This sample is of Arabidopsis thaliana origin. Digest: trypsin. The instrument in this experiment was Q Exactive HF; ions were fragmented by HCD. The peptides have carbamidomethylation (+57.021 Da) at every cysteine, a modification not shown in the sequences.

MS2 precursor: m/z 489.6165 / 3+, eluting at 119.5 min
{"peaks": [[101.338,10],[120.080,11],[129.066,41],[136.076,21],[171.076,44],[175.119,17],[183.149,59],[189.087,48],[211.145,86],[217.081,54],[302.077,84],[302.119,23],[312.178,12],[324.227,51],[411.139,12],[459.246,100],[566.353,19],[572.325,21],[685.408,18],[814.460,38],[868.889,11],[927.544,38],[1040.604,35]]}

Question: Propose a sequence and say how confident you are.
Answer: TDPLLLELIFHR (confident, 99%)

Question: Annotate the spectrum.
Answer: 120.08 (immonium F), 175.12 (y1), 183.15 (int PL-CO), 189.09 (a2), 211.15 (int PL), 217.08 (b2), 312.18 (y2), 324.23 (int PLL), 459.25 (y3), 566.35 (int PLLLE), 572.33 (y4), 685.41 (y5), 814.46 (y6), 927.54 (y7)

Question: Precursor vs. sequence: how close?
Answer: The m/z calculates to 489.6170, so the error is -1.1 ppm.